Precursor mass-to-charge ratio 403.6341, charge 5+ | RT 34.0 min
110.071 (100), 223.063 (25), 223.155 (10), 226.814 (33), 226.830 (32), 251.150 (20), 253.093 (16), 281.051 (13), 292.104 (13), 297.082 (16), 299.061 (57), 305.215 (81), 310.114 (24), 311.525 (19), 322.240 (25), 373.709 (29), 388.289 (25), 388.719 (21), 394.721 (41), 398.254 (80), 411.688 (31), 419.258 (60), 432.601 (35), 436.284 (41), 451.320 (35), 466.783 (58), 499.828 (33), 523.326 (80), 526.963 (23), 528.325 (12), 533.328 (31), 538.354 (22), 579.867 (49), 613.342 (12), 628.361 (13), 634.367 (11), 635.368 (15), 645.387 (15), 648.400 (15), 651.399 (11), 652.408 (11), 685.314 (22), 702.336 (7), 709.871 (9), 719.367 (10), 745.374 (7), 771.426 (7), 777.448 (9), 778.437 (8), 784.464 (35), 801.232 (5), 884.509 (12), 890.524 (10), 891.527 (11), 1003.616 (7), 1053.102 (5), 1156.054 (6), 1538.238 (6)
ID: [TMTpro]-NQGDHLLHSTRK[TMTpro]
Match probability: 99%
Elemental formula: C74[13C]14H146N24[15N]4O25
Calculated monoisotopic mass: 2013.1365 Da
Precursor mass error: -1.2 ppm
Measured neutral mass: 2013.134 Da
Order not shown by the fragments: Q2-D4, S9-R11
Assigned peaks: 110.07: Imm-H, 305.22: tag ion, 310.11: internal GDH, 311.53: y5+++, 398.25: y4++, 419.26: b1+, 432.60: y8+++, 451.32: y1+, 466.78: y5++, 523.33: y6++, 579.87: y7++, 648.40: y8++, 702.34: b4-NH3+, 719.37: b4+

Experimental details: Digestion protease: trypsin. Instrument for these spectra: Orbitrap Fusion Lumos.